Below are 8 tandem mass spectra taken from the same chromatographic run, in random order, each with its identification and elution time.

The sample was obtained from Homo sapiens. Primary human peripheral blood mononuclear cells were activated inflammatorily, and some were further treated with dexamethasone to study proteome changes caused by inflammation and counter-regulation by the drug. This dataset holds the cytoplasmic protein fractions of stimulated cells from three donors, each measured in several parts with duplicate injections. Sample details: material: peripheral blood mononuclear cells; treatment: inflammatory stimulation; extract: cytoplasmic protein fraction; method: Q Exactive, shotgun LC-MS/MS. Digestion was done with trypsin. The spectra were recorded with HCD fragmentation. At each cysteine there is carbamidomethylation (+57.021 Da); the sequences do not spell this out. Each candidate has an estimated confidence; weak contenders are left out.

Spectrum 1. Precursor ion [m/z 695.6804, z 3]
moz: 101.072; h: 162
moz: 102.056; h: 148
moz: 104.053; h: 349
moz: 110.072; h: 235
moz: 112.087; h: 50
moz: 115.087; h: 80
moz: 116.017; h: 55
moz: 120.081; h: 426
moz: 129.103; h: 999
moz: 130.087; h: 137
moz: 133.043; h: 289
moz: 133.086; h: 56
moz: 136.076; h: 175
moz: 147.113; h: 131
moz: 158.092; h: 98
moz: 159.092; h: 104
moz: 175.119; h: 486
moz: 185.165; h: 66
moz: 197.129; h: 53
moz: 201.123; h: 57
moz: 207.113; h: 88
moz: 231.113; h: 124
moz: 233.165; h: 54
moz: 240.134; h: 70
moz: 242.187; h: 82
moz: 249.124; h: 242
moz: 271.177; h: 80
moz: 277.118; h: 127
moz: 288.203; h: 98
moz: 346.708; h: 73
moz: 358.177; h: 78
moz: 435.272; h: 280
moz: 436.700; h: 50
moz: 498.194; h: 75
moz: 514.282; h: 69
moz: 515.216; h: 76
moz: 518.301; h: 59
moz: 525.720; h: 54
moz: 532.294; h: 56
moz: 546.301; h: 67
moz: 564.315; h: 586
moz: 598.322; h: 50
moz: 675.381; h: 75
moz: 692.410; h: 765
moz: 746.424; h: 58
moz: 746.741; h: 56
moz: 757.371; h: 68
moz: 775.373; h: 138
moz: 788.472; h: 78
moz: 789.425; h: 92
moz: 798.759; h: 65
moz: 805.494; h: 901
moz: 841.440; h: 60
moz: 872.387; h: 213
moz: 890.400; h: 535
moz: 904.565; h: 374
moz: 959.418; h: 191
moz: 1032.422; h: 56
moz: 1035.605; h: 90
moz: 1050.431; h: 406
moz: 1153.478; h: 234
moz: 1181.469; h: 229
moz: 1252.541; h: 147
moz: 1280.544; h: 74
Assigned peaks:
| m/z | ion |
|---|---|
| 175.119 | y1 +R |
| 288.203 | y2 +L |
| 435.272 | y3 +F |
| 564.315 | y4 +E |
| 692.410 | y5 +K |
| 346.708 | y5++ |
| 805.494 | y6 +L |
| 904.565 | y7 +V |
| 1035.605 | y8 +M |
| 518.301 | y8++ |
| 598.322 | y9++ +C |
| 277.118 | b2 +EF |
| 532.294 | b4 +VR |
| 775.373 | b6 +QD |
| 890.400 | b7 +D |
| 1050.431 | b8 +C |
| 525.720 | b8++ |
| 1181.469 | b9 +M |
| 1280.544 | b10 +V |
| 158.092 | y1-NH3 |
| 271.177 | y2-NH3 |
| 546.301 | y4-H2O |
| 675.381 | y5-NH3 |
| 788.472 | y6-NH3 |
| 358.177 | b3-H2O |
| 514.282 | b4-H2O |
| 872.387 | b7-H2O |
| 436.700 | b7-H2O++ |
| 1032.422 | b8-H2O |
| 102.056 | a1 |
| 249.124 | a2 |
| 1153.478 | a9 |
| 1252.541 | a10 |
| 242.187 | internal LK |
| 101.072 | immonium Q |
| 104.053 | immonium M |
| 112.087 | immonium R-NH3 |
| 120.081 | immonium F |
| 133.043 | immonium C(cam) |
Matches:
  EFVRQDDCMVLKEFLR, probability 99%
Eluted at 164.1 min

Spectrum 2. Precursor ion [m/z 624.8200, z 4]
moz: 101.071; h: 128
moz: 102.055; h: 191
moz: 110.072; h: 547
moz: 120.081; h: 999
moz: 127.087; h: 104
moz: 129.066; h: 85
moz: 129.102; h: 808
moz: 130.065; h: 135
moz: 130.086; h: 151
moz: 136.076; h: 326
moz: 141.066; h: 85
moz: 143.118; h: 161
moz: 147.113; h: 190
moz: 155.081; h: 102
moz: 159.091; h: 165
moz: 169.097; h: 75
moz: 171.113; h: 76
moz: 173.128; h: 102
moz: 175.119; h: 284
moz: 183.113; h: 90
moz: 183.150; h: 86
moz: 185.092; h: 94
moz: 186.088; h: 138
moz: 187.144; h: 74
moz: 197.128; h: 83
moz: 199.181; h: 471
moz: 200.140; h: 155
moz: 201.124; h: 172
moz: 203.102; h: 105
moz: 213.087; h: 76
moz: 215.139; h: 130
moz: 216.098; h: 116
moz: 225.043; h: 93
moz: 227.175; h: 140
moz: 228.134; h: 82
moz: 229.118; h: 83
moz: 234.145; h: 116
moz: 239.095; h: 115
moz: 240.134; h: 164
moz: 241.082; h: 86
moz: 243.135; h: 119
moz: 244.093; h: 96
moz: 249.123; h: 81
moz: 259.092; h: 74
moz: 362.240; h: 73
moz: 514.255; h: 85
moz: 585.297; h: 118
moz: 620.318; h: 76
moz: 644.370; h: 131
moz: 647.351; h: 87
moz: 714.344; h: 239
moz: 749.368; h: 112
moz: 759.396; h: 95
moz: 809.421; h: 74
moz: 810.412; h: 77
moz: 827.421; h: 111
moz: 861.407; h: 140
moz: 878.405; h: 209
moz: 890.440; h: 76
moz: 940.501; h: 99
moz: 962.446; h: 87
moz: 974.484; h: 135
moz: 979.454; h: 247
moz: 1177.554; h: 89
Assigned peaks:
| m/z | ion |
|---|---|
| 147.113 | y1 +K |
| 234.145 | y2 +S |
| 362.240 | y3 +K |
| 620.318 | y5 +EE |
| 749.368 | y6 +E |
| 878.405 | y7 +E |
| 979.454 | y8 +T |
| 227.175 | b2 +LL |
| 940.501 | b8 |
| 809.421 | b14++ |
| 129.102 | y1-H2O |
| 130.086 | y1-NH3 |
| 962.446 | y8-NH3 |
| 199.181 | a2 |
| 102.055 | immonium E |
| 120.081 | immonium F |
Matches:
  LLEDRIAEFTTNLTEEEEKSK at M+1, probability 90%
Eluted at 171.3 min

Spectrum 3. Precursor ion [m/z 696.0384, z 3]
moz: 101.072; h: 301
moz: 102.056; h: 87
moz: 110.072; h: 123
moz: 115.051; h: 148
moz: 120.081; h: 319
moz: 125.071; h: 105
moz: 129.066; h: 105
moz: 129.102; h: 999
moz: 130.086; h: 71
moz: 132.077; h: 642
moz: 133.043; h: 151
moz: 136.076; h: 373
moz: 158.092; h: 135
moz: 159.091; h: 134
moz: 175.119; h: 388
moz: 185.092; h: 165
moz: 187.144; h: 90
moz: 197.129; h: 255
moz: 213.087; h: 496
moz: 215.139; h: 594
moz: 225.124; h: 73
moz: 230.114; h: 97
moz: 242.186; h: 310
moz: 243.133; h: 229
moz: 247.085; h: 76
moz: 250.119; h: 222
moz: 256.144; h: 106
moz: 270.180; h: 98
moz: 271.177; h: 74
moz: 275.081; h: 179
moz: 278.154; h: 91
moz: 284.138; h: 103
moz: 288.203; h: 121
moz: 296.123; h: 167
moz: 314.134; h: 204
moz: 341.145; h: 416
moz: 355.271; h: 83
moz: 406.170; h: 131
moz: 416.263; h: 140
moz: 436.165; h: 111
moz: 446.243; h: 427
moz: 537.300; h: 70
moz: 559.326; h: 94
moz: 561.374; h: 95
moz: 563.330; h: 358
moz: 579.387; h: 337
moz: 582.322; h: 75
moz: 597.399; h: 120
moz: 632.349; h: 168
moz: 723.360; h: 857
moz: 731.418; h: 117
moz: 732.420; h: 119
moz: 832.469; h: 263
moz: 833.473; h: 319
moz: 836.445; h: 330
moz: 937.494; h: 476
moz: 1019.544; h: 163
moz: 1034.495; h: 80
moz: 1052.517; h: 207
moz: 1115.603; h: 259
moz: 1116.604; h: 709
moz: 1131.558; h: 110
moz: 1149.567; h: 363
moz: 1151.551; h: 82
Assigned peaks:
| m/z | ion |
|---|---|
| 175.119 | y1 +R |
| 288.203 | y2 +I |
| 416.263 | y3 +Q |
| 563.330 | y4 +F |
| 723.360 | y5 +C |
| 836.445 | y6 +L |
| 937.494 | y7 +T |
| 1052.517 | y8 +D |
| 1149.567 | y9 +P |
| 243.133 | b2 +EI |
| 597.399 | b5 +IKI |
| 158.092 | y1-NH3 |
| 271.177 | y2-NH3 |
| 1131.558 | y9-H2O |
| 225.124 | b2-H2O |
| 579.387 | b5-H2O |
| 102.056 | a1 |
| 215.139 | a2 |
| 296.123 | internal PDT-H2O |
| 314.134 | internal PDT |
| 341.145 | internal PDQ |
| 355.271 | internal IIK |
| 436.165 | internal CFQ |
| 101.072 | immonium Q |
| 120.081 | immonium F |
| 133.043 | immonium C(cam) |
Matches:
  EIIKIPDQPDTLCFQIR, probability 99%
Looks chimeric with: NCPWTVALWSR [z=2] - b2 275.081, y5 632.349, y6 731.418, y7 832.469, y9 1115.603
Eluted at 184.0 min

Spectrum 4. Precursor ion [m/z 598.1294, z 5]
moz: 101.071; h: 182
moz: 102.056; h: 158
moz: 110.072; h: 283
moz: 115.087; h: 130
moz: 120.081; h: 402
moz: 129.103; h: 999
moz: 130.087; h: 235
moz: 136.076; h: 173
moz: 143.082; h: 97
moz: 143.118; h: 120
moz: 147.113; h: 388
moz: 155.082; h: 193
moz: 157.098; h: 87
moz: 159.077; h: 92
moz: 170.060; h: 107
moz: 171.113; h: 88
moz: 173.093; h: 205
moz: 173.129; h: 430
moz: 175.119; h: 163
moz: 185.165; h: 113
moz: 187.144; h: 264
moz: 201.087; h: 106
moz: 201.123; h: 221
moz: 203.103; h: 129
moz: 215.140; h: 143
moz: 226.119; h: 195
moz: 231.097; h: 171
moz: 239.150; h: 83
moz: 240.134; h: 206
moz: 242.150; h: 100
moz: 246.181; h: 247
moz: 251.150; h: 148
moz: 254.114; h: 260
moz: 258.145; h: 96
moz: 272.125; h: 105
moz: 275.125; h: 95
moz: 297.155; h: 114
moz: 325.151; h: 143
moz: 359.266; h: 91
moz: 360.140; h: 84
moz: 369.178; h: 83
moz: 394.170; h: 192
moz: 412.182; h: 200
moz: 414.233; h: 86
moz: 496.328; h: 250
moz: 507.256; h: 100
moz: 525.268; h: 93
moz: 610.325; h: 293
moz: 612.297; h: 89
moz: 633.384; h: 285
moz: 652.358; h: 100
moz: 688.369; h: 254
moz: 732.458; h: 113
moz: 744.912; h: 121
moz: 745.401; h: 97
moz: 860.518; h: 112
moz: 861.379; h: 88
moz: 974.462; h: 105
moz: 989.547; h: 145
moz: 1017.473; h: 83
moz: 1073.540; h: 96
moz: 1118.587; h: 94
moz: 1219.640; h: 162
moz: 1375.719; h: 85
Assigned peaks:
| m/z | ion |
|---|---|
| 147.113 | y1 +K |
| 246.181 | y2 +V |
| 359.266 | y3 +I |
| 496.328 | y4 +H |
| 633.384 | y5 +H |
| 732.458 | y6 +V |
| 860.518 | y7 +Q |
| 989.547 | y8 +E |
| 1118.587 | y9 +E |
| 1219.640 | y10 +T |
| 610.325 | y10++ |
| 1375.719 | y12 +GV |
| 688.369 | y12++ |
| 744.912 | y13++ +I |
| 201.087 | b2 +EA |
| 272.125 | b3 +A |
| 129.103 | y1-H2O |
| 130.087 | y1-NH3 |
| 254.114 | b3-H2O |
| 325.151 | b4-H2O |
| 412.182 | b5-H2O |
| 525.268 | b6-H2O |
| 612.297 | b7-H2O |
| 102.056 | a1 |
| 173.093 | a2 |
| 115.087 | internal AA-CO |
| 143.082 | internal AA |
| 143.118 | internal IG-CO |
| 157.098 | internal GV |
| 159.077 | internal AS |
| 171.113 | internal IG |
| 173.129 | internal SL-CO |
| 187.144 | internal LT-CO |
| 201.123 | internal SL |
| 203.103 | internal TE-CO |
| 215.140 | internal LT |
| 231.097 | internal TE |
| 240.134 | internal KE-H2O |
| 242.150 | internal LQ |
| 251.150 | internal HI |
| 258.145 | internal KE |
| 275.125 | internal HH |
| 360.140 | internal TEE |
| 414.233 | internal KEGV |
| 101.071 | immonium Q |
| 110.072 | immonium H |
Matches:
  EAAASLSLTLQKEGVIGVTEEQVHHIVK, probability 99%
Eluted at 175.3 min

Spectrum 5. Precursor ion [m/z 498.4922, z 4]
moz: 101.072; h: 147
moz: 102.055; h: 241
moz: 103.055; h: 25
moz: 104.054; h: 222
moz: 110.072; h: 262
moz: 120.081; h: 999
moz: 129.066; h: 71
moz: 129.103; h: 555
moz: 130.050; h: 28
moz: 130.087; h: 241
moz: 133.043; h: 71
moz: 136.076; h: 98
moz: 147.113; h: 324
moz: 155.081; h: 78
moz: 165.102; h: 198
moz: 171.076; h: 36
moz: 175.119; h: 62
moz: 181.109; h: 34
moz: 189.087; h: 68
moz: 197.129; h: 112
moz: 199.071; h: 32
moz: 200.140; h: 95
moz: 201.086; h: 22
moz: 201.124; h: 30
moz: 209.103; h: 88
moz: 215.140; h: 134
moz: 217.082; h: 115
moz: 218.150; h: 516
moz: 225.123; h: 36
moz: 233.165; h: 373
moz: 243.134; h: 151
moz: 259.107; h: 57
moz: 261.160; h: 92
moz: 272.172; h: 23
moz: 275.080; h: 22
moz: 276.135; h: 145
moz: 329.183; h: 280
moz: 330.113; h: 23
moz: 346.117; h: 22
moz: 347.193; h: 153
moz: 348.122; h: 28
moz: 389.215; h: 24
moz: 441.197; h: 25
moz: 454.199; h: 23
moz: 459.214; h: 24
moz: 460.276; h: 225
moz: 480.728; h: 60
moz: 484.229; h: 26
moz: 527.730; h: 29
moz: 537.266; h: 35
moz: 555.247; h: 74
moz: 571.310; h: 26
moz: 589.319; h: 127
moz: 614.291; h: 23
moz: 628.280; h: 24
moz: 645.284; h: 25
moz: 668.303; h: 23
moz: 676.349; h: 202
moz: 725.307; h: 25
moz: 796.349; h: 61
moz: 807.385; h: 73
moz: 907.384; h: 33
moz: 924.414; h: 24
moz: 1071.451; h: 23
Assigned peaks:
| m/z | ion |
|---|---|
| 147.113 | y1 +K |
| 218.150 | y2 +A |
| 347.193 | y3 +E |
| 460.276 | y4 +I |
| 589.319 | y5 +E |
| 676.349 | y6 +S |
| 807.385 | y7 +M |
| 261.160 | b2 +IF |
| 389.215 | b3 +Q |
| 129.103 | y1-H2O |
| 130.087 | y1-NH3 |
| 200.140 | y2-H2O |
| 201.124 | y2-NH3 |
| 329.183 | y3-H2O |
| 571.310 | y5-H2O |
| 233.165 | a2 |
| 181.109 | internal AH-CO |
| 189.087 | internal SE-CO |
| 199.071 | internal SE-H2O |
| 201.086 | internal EA |
| 209.103 | internal AH |
| 215.140 | internal EI-CO |
| 217.082 | internal SE |
| 225.123 | internal EI-H2O |
| 243.134 | internal EI |
| 275.080 | internal NC |
| 276.135 | internal FQ |
| 330.113 | internal MSE-H2O |
| 346.117 | internal CGQ |
| 348.122 | internal MSE |
| 484.229 | internal FQAH |
| 101.072 | immonium Q |
| 102.055 | immonium E |
| 104.054 | immonium M |
| 110.072 | immonium H |
| 120.081 | immonium F |
| 133.043 | immonium C(cam) |
Matches:
  IFQAHKNCGQMSEIEAK, probability 99%
Eluted at 32.6 min

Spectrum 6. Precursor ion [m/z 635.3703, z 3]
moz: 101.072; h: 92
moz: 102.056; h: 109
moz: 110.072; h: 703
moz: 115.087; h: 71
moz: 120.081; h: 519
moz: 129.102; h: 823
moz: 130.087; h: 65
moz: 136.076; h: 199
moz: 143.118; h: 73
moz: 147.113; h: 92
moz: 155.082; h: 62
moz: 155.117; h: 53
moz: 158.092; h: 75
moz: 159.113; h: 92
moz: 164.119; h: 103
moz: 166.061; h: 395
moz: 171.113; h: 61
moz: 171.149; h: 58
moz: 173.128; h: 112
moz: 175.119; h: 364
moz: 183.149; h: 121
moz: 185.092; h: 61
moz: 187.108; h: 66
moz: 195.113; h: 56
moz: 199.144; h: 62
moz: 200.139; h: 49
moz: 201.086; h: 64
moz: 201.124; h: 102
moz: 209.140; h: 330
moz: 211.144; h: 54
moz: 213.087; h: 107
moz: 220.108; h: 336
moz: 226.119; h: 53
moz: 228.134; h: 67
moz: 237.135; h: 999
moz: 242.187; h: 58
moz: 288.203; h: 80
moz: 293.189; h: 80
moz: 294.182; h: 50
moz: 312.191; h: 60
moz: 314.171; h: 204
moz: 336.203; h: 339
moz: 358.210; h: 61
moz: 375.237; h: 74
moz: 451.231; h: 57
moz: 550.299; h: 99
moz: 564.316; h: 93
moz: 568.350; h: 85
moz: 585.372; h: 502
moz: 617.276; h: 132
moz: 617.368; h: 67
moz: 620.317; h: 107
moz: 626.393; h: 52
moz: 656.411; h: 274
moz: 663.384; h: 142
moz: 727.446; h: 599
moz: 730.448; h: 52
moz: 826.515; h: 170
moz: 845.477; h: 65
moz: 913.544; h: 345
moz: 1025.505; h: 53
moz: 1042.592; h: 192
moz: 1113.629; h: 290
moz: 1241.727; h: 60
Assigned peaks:
| m/z | ion |
|---|---|
| 175.119 | y1 +R |
| 375.237 | y3 +TV |
| 585.372 | y5 +PI |
| 293.189 | y5++ |
| 656.411 | y6 +A |
| 727.446 | y7 +A |
| 826.515 | y8 +V |
| 913.544 | y9 +S |
| 1042.592 | y10 +E |
| 1113.629 | y11 +A |
| 1241.727 | y12 +K |
| 237.135 | b2 +VH |
| 336.203 | b3 +V |
| 550.299 | b5 +VD |
| 663.384 | b6 +L |
| 158.092 | y1-NH3 |
| 358.210 | y3-NH3 |
| 568.350 | y5-NH3 |
| 209.140 | a2 |
| 143.118 | internal VA-CO |
| 159.113 | internal SV-CO |
| 171.113 | internal VA |
| 171.149 | internal VV-CO |
| 173.128 | internal TV-CO |
| 183.149 | internal PI-CO |
| 187.108 | internal SV |
| 199.144 | internal VV |
| 200.139 | internal KA |
| 201.086 | internal AE |
| 201.124 | internal TV |
| 211.144 | internal PI |
| 242.187 | internal LK |
| 294.182 | internal PIT-H2O |
| 312.191 | internal PIT |
| 314.171 | internal VVD |
| 451.231 | internal HVVD |
| 102.056 | immonium E |
| 110.072 | immonium H |
Matches:
  VHVVDLKAESVAAPITVR, probability 99%
Eluted at 111.5 min

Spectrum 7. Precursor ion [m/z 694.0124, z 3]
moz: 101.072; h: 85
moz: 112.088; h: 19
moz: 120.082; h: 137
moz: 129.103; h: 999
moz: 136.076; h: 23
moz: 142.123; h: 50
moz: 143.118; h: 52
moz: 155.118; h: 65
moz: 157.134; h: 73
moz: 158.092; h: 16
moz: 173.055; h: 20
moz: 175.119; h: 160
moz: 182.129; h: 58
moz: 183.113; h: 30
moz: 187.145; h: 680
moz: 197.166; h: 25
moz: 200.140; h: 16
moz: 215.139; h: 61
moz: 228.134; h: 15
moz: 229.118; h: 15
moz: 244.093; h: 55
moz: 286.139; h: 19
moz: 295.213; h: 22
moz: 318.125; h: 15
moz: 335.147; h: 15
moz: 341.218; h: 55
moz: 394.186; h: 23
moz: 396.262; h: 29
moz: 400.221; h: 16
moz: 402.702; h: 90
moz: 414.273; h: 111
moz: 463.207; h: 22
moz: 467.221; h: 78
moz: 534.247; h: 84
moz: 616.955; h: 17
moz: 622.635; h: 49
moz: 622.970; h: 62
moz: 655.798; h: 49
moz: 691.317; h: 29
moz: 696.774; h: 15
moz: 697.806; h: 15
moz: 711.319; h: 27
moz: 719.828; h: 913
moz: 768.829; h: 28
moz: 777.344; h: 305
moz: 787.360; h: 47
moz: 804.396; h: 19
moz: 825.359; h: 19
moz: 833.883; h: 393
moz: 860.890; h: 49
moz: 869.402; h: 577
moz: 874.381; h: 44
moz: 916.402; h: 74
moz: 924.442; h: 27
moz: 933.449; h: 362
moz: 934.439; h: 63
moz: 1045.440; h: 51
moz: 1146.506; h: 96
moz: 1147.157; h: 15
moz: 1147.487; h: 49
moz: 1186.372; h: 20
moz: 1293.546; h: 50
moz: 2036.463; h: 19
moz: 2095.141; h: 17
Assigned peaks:
| m/z | ion |
|---|---|
| 175.119 | y1 +R |
| 335.147 | y2 +C |
| 463.207 | y3 +Q |
| 534.247 | y4 +A |
| 804.396 | y6 +NR |
| 402.702 | y6++ |
| 467.221 | y7++ +E |
| 655.798 | y10++ +FTE |
| 691.317 | y11++ +A |
| 719.828 | y12++ +G |
| 777.344 | y13++ +D |
| 833.883 | y14++ +L |
| 869.402 | y15++ +A |
| 622.635 | y16+++ +K |
| 215.139 | b2 +TI |
| 414.273 | b4 +KA |
| 158.092 | y1-NH3 |
| 318.125 | y2-NH3 |
| 787.360 | y6-NH3 |
| 394.186 | y6-NH3++ |
| 916.402 | y7-NH3 |
| 1045.440 | y8-NH3 |
| 1146.506 | y9-NH3 |
| 711.319 | y12-NH3++ |
| 768.829 | y13-NH3++ |
| 860.890 | y15-NH3++ |
| 924.442 | y16-H2O++ |
| 396.262 | b4-H2O |
| 187.145 | a2 |
| 173.055 | internal DG |
| 200.140 | internal KA |
| 229.118 | internal LD |
| 244.093 | internal EN |
| 286.139 | internal LDG |
| 101.072 | immonium Q |
| 112.088 | immonium R-NH3 |
| 120.082 | immonium F |
| 622.970 | y16+++ iso1 |
Matches:
  TIKALDGAFTEENRAQCR, probability 99%
Eluted at 69.5 min

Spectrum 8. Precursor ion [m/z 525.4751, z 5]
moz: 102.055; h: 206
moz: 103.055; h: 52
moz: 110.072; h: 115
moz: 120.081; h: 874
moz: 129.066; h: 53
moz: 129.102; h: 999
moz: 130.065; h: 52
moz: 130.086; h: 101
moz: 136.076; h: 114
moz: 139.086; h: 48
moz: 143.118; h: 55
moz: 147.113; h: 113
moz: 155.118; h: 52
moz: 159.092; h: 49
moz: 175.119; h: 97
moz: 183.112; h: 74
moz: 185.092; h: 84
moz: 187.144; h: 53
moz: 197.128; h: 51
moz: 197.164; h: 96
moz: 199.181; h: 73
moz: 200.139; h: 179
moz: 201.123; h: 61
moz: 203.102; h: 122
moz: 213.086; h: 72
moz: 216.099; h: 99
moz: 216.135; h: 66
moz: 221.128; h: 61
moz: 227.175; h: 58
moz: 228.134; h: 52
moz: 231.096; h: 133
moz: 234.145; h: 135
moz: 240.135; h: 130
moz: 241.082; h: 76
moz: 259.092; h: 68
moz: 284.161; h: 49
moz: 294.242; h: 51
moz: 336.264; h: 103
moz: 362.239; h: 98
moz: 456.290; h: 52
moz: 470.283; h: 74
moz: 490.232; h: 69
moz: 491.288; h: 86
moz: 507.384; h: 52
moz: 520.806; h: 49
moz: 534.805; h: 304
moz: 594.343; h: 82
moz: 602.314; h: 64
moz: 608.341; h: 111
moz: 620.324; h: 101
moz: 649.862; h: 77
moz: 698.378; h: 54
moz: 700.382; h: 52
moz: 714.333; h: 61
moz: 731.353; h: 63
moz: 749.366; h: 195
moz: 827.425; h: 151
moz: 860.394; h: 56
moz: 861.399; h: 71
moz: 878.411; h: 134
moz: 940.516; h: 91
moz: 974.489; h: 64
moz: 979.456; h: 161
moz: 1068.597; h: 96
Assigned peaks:
| m/z | ion |
|---|---|
| 147.113 | y1 +K |
| 234.145 | y2 +S |
| 362.239 | y3 +K |
| 620.324 | y5 +EE |
| 749.366 | y6 +E |
| 878.411 | y7 +E |
| 979.456 | y8 +T |
| 490.232 | y8++ |
| 470.283 | b8++ |
| 1068.597 | b9 +E |
| 534.805 | b9++ |
| 608.341 | b10++ +F |
| 129.102 | y1-H2O |
| 130.086 | y1-NH3 |
| 216.135 | y2-H2O |
| 602.314 | y5-H2O |
| 731.353 | y6-H2O |
| 860.394 | y7-H2O |
| 649.862 | b11-H2O++ |
| 700.382 | b12-H2O++ |
| 185.092 | internal TT-H2O |
| 199.181 | internal LL-CO |
| 200.139 | internal NL-CO |
| 203.102 | internal TT |
| 213.086 | internal TE-H2O |
| 216.099 | internal TN |
| 227.175 | internal LL |
| 228.134 | internal NL |
| 231.096 | internal TE |
| 241.082 | internal EE-H2O |
| 259.092 | internal EE |
| 102.055 | immonium E |
| 120.081 | immonium F |
Matches:
  KLLEDRIAEFTTNLTEEEEKSK, probability 99%
Eluted at 154.7 min